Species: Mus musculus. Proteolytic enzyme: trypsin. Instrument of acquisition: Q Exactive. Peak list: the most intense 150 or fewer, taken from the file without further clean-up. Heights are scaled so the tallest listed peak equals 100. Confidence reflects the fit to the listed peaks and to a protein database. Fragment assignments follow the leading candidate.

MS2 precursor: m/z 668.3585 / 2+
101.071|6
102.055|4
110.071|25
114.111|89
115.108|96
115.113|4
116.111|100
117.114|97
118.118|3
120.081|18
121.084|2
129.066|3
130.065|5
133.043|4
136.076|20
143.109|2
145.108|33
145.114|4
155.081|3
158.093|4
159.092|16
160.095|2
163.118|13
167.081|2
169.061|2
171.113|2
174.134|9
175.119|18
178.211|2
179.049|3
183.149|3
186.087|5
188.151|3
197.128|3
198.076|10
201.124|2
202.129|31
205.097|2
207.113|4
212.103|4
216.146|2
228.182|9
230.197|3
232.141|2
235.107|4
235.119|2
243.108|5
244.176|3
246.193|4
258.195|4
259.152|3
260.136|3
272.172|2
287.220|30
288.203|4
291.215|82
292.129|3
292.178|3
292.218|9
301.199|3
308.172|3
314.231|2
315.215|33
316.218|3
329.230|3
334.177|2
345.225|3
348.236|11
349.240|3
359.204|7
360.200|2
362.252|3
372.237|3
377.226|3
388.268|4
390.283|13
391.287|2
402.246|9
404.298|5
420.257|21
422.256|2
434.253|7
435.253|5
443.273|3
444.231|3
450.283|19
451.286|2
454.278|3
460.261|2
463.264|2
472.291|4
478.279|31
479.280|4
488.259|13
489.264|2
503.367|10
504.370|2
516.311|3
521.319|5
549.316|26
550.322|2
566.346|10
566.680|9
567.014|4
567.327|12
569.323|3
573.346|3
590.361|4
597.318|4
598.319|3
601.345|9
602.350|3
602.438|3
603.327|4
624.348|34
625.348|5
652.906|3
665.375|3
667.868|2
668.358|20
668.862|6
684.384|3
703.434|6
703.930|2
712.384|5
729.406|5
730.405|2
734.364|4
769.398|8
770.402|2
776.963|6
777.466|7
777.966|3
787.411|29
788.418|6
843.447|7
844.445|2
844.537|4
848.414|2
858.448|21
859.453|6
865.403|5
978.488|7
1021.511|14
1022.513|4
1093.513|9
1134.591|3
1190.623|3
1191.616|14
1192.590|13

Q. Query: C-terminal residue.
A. Lysine, symbol K.

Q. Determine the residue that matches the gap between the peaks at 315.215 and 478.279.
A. The gap equals 163.064 and corresponds to tyrosine (Y), which has a residue mass of 163.063.

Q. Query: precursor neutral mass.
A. Neutral mass = 2 × (m/z − 1.00728) = 1334.702 Da.

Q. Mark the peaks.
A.
ion	m/z
imm E	102.055
tag reporter	114.111
tag reporter	115.108
tag reporter	115.113
tag reporter	116.111
tag reporter	117.114
tag reporter 13C	118.118
imm F	120.081
imm F 13C	121.084
imm Y	136.076
intact tag	145.108
a1+	174.134
b1+	202.129
int GF	205.097
int YA-CO	207.113
int YA	235.107
a2+	287.220
y1+	291.215
int AYG	292.129
y1+ 13C	292.218
b2+	315.215
b2+ 13C	316.218
y2-H2O+	402.246
y2+	420.257
a3+	450.283
a3+ 13C	451.286
b3+	478.279
b3+ 13C	479.280
a4+	521.319
b4+	549.316
b4+ 13C	550.322
y3+	567.327
y4+	624.348
y4+ 13C	625.348
a5+	684.384
b5+	712.384
b6+	769.398
b6+ 13C	770.402
y5+	787.411
y5+ 13C	788.418
y6+	858.448
y6+ 13C	859.453
y7+	1021.511
y7+ 13C	1022.513
y8+	1134.591

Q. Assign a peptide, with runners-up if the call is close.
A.
1. [iTRAQ4plex]-GIYAYGFEK[iTRAQ4plex]: confident, 99%

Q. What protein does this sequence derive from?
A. Eukaryotic initiation factor 4A-I (Eif4a1, P60843), residues 46 to 54 (shared; other genes: 4).

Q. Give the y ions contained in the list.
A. y1, y2, y3, y4, y5, y6, y7 and y8.

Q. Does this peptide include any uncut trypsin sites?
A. Missed sites: 0.

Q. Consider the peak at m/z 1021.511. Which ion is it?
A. m/z 1021.511 is assigned as y7+, that is, the last 7 residues (YAYGFEK), charge 1+.